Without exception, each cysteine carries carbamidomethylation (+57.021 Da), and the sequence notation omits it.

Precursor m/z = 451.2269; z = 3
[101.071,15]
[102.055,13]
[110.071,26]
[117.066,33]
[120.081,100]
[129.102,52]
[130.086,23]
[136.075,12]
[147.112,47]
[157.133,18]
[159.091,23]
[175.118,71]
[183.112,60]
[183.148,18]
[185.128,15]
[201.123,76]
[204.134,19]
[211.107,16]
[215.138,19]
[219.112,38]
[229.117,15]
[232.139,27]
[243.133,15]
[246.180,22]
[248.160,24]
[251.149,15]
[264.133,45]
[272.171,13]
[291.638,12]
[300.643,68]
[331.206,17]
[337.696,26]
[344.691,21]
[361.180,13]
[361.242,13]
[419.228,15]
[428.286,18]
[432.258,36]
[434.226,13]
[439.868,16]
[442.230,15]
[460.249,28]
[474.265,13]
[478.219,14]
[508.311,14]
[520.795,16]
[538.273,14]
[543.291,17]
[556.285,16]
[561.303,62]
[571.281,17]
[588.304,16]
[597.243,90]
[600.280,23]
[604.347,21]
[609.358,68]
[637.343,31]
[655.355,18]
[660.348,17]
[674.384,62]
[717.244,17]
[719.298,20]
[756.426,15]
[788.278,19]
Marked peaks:
| m/z | ion |
|---|---|
| 201.12 | a2+ |
| 175.12 | y1+ |
| 460.25 | y4+ |
| 232.14 | y2+ |
| 110.07 | immonium H |
| 331.21 | y3+ |
| 571.28 | y5-NH3+ |
| 211.11 | b2-H2O+ |
| 588.30 | y5+ |
| 101.07 | immonium Q |
| 229.12 | b2+ |
| 102.06 | immonium E |
Proposed peptide: N[Deamidated]LLHGPMQEVGR [leaning]

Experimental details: Conditions of this sample: organism: Synechococcus; treatment: cyanophage infection. For digestion, trypsin was used. How were the spectra acquired? On Q Exactive, using HCD.